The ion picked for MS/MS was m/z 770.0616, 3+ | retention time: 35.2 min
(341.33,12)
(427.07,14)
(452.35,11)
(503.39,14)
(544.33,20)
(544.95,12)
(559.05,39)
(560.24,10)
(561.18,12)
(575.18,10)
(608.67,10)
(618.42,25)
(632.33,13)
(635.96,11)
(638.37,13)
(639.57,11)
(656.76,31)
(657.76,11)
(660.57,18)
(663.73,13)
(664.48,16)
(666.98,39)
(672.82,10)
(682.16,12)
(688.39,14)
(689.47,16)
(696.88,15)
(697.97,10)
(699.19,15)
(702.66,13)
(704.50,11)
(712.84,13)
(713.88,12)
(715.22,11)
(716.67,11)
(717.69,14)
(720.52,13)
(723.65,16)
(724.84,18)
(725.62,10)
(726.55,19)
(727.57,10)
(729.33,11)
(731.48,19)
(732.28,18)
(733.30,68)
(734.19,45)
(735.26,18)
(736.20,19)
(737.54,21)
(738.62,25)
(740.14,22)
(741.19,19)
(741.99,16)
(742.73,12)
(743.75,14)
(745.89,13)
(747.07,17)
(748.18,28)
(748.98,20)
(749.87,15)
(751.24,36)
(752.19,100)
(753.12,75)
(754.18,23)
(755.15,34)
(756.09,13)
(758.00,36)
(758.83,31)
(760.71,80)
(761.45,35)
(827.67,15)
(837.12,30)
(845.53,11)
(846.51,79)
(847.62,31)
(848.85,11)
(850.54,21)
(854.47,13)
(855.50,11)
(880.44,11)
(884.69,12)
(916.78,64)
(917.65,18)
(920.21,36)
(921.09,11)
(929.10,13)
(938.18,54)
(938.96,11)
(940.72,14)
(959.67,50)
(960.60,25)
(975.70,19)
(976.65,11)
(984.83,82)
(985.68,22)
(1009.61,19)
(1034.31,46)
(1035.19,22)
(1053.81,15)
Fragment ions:
503.39	y(5)
618.42	y(6)
733.30	y(7)
846.51	y(8)
959.67	y(9)
608.67	y(11)^2+
884.69	y(16)^2+
920.21	y(17)^2+
984.83	y(18)^2+
1034.31	y(19)^2+
341.33	b(3)
847.62	y(8) iso1
960.60	y(9) iso1
Possible peptides: {"QLVEADKC[+47.9847]GTQKLLDDATLAK": 0.75, "something else": 0.25}

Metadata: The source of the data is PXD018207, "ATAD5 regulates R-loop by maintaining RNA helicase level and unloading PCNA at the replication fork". The biological material was derived from Homo sapiens. Experimental condition: strain: HEK293T; material: nuclear extract; extract: Strep-Tactin pull-down. Enzyme used for proteolysis: trypsin. Peptides were fragmented with CID and the spectra were recorded on Orbitrap Fusion Lumos. Expect fragment mass errors of up to 0.5 m/z.